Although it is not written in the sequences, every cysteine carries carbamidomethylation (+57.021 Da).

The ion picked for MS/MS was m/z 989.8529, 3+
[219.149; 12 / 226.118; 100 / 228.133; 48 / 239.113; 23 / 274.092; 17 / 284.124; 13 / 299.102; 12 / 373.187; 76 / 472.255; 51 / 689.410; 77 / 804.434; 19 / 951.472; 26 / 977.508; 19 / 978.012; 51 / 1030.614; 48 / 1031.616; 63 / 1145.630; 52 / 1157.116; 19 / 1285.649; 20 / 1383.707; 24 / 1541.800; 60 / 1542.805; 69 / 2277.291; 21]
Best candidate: LNSDPQFVLAQNVGTTHDLLDICLKR - fairly high
Mods: only the fixed ones | Calculated monoisotopic mass: 2966.5284 Da | Intensity explained: 53% | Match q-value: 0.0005 | Protein match: Bleomycin hydrolase (BLMH, Q13867) | Residues: 18-43 | Species: Homo sapiens | Measured neutral mass: 2966.537 Da
Peak labels:
689.410	y5
804.434	y6
1145.630	y9
1541.800	y13
977.508	y17(2+)
1157.116	y20(2+)
228.133	b2
373.187	internal-PQF
472.255	internal-PQFV
1542.805	y13 13C

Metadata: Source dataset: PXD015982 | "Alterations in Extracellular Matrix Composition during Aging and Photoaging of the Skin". The sample analysed here came from Homo sapiens. The study examines how intrinsic aging and photoaging change the proteomic composition of the human dermal extracellular matrix. Skin from six donors in two groups (likely young and aged) was sampled at the hip, the inner arm (sun-protected) and the forearm (sun-exposed). Each sample was split into sequential cellular, soluble ECM and insoluble ECM fractions, which were analysed separately. Conditions of this sample: material: skin, hip; extract: cellular fraction (NaCl/CHAPS). Peptides were generated by digestion with trypsin. Data acquired on LTQ Orbitrap Velos.